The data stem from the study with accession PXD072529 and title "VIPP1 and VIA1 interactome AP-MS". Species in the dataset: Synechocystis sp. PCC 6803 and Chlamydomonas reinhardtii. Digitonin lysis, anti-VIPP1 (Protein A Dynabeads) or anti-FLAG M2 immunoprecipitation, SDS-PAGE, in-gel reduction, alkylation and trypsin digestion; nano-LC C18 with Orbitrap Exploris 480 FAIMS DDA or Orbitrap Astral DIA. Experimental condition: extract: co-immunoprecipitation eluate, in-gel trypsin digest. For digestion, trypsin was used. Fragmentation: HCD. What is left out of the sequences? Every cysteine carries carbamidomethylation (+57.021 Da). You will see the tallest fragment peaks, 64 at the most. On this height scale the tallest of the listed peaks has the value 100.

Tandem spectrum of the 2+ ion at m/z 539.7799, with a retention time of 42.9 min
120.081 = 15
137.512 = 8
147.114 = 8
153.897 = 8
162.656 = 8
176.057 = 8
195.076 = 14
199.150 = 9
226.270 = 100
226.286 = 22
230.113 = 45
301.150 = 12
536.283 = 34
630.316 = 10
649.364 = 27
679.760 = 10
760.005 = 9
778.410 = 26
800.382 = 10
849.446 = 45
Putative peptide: TQAEIGANFK
Assignment confidence: 99%
Other possibilities: none in contention
Calculated mass: 1077.5455 Da
Mass error: -0.2 ppm
Backbone bonds with an ion: 5 of 9
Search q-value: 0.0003
Measured neutral mass: 1077.545 Da
Order not shown by the fragments: T1-Q2, G6-F9
Interpreted peaks: 120.08 (imm. F) | 147.11 (y1) | 230.11 (b2) | 301.15 (b3) | 536.28 (y5) | 649.36 (y6) | 778.41 (y7) | 849.45 (y8)